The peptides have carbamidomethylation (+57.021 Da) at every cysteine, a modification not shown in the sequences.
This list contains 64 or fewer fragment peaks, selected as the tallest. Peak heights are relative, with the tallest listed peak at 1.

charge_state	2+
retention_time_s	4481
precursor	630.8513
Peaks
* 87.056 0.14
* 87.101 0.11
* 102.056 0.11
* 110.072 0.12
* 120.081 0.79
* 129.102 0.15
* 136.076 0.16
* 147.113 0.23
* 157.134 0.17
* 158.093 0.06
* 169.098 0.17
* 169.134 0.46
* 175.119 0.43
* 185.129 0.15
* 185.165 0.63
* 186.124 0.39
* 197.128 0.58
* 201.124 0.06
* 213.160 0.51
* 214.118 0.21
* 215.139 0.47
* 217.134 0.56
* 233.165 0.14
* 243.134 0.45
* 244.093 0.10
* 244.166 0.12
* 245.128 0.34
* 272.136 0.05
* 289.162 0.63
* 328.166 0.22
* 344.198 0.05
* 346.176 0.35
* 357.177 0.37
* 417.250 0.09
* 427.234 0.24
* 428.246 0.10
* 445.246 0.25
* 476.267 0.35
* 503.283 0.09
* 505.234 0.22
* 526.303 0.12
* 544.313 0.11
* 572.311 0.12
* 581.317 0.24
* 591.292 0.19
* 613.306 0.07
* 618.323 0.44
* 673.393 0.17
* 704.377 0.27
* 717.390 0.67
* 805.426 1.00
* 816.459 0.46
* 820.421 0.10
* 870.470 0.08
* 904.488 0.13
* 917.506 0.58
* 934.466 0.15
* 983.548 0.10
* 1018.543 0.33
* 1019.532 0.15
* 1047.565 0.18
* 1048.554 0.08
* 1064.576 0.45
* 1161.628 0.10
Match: VPFTVVLTDNR
Probability: 99%
Mods: none
Mass error: +0.5 ppm
Matched intensity: 61%
Bonds covered: 9 of 10
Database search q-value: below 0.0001
Source protein: 3D-(3,5/4)-trihydroxycyclohexane-1,2-dione hydrolase (Pden_1675, A1B2M8)
Residues: 481-491
Species: Paracoccus denitrificans
Residues the ladder does not order: T8-D9
Peak annotations:
| m/z | ion |
|---|---|
| 175.12 | y_1+ |
| 289.16 | y_2+ |
| 505.23 | y_4+ |
| 618.32 | y_5+ |
| 717.39 | y_6+ |
| 816.46 | y_7+ |
| 917.51 | y_8+ |
| 1064.58 | y_9+ |
| 1161.63 | y_10+ |
| 581.32 | y_10++ |
| 197.13 | b_2+ |
| 344.20 | b_3+ |
| 445.25 | b_4+ |
| 544.31 | b_5+ |
| 158.09 | y_1-NH3+ |
| 272.14 | y_2-NH3+ |
| 572.31 | y_10-H2O++ |
| 427.23 | b_4-H2O+ |
| 526.30 | b_5-H2O+ |
| 169.13 | a_2+ |
| 417.25 | a_4+ |
| 185.17 | int(VL-CO) |
| 201.12 | int(TV) |
| 213.16 | int(VL) |
| 215.14 | int(LT) |
| 217.13 | int(PF-CO) |
| 245.13 | int(PF) |
| 328.17 | int(PFT-H2O) |
| 346.18 | int(PFT) |
| 87.06 | N immonium |
| 120.08 | F immonium |
Likely also present: LENVTIDMLGR, charge 2, m/z 630.83; its peaks: b_2+ 243.13, b_3+ 357.18, y_4+ 476.27, y_5+ 591.29, y_6+ 704.38, y_7+ 805.43, y_8+ 904.49, y_9+ 1018.54

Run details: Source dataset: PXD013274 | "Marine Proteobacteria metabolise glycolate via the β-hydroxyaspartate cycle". Species sampled: Paracoccus denitrificans PD1222. Conditions of this sample: strain: PD1222; material: cells; time: mid-exponential phase; extract: SDS lysate, tryptic peptides (SP3). Protease for the digest: trypsin. The mass spectrometer was Q Exactive.